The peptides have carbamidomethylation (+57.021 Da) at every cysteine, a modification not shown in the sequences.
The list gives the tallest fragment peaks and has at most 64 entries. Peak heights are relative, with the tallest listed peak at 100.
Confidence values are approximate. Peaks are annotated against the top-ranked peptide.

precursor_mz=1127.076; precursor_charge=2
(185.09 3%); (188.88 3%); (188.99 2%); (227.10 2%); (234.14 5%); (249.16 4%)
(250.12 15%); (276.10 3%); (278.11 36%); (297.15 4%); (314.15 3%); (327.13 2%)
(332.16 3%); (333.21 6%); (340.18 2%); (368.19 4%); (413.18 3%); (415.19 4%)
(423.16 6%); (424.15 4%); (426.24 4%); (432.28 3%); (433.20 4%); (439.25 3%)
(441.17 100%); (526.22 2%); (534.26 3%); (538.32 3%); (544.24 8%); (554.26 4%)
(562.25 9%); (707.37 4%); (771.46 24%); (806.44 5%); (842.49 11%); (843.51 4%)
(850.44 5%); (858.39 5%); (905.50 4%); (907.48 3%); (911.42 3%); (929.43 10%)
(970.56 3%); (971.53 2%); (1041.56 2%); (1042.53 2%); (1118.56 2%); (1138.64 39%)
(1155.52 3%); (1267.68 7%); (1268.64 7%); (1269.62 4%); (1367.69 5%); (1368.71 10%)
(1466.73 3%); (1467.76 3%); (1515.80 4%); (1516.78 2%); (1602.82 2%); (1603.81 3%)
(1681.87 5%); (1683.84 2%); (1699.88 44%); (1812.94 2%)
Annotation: 234.14 y2 +SK; 333.21 y3 +V; 432.28 y4 +V; 771.46 y7 +PEL; 842.49 y8 +A; 970.56 y9 +Q; 1138.64 y11 +PA; 1267.68 y12 +E; 1515.80 y14 +FT; 1602.82 y15 +S; 1699.88 y16 +P; 850.44 y16²⁺; 278.11 b2 +NY; 441.17 b3 +Y; 554.26 b4 +I; 1681.87 y16-H2O; 423.16 b3-H2O; 424.15 b3-NH3; 250.12 a2; 413.18 a3; 1118.56 prec-NH3²⁺; 185.09 internal PS; 227.10 internal EP; 297.15 internal PAQ; 314.15 internal PSF-H2O; 327.13 internal YY; 332.16 internal PSF; 340.18 internal PEL; 368.19 internal PAQA; 433.20 internal PSFT; 439.25 internal PELV; 538.32 internal PELVV; 562.25 internal PSFTE
Proposed peptide: NYYIPSFTEPAQAPELVVSK (confident, 99%)
Modifications: none
Calculated monoisotopic mass: 2252.1365 Da
Intensity explained: 76%
Cleavages seen: 13 of 19
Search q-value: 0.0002
Neutral mass: 2252.137 Da
Residues the ladder does not order: N1-Y2, F7-T8, P10-A11, P14-L16, S19-K20

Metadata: The proteins underwent trypsin digestion. Fragment spectra were generated by HCD and measured on Q Exactive Plus.